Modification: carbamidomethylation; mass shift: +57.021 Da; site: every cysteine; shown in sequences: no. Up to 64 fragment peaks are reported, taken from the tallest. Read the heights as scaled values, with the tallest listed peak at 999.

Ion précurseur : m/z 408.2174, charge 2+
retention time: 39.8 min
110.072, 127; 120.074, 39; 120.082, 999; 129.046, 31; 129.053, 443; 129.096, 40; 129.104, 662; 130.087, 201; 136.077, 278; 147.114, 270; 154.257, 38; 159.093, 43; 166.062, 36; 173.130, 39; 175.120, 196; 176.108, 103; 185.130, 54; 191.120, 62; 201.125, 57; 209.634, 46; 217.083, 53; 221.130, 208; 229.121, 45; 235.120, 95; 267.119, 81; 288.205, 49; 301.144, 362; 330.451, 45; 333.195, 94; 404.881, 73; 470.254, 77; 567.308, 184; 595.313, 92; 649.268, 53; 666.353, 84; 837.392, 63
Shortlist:
#1 FTPHWK: probable, 95%
Modified residues: none | Elemental formula: C41H54N10O8 | Calculated mass: 814.4126 Da | Error: +9.4 ppm | Matched intensity: 55% | Precursor neutral mass: 814.420 Da | Stretches of unproven order: F1-T2
Ions assigned: {"110.072": "imm H", "120.082": "imm F", "129.104": "y1-H2O", "130.087": "y1-NH3", "147.114": "y1", "159.093": "imm W", "221.130": "a2", "235.120": "internal PH", "333.195": "y2", "470.254": "y3", "567.308": "y4"}

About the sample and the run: The sample originates from Homo sapiens. Fragmented using HCD.